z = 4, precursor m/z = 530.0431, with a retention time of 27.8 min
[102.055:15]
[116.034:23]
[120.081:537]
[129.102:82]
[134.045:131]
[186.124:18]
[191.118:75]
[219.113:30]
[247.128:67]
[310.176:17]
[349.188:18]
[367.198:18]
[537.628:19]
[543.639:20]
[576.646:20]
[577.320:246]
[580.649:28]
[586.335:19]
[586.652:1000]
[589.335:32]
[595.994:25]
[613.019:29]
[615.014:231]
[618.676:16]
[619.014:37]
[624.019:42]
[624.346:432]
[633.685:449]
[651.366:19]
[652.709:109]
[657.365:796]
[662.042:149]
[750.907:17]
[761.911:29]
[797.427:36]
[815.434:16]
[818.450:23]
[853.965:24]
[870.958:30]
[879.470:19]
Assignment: FAIREGGRTVGAGRISEILD
Chance of being right: 90%
PTMs: none
Elemental formula: C91H153N29O29
Calculated mass: 2116.1389 Da
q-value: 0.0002
Organism: Akkermansia muciniphila
Measured neutral mass: 2116.143 Da
What each peak is:
586.652,b17+++
657.365,y19+++
120.081,immonium F
633.685,y18+++
624.346,b18+++
662.042,b19+++
134.045,y1
191.118,a2
247.128,y2
219.113,b2
870.958,b17-NH3++
595.994,y17+++
116.034,y1-H2O
543.639,b16+++
879.470,b17++
750.907,y15++
815.434,y16++
102.055,immonium E

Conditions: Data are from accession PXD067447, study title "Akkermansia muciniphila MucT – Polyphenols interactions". Sample source (organism): Akkermansia muciniphila ATCC BAA-835. Recorded for this sample: strain: MucT (ATCC BAA-835); material: cells; medium: basal medium; treatment: vehicle control; time: 12 h. enzyme=trypsin. Mass spectrometer: Orbitrap Exploris 480. Fragmentation method: HCD.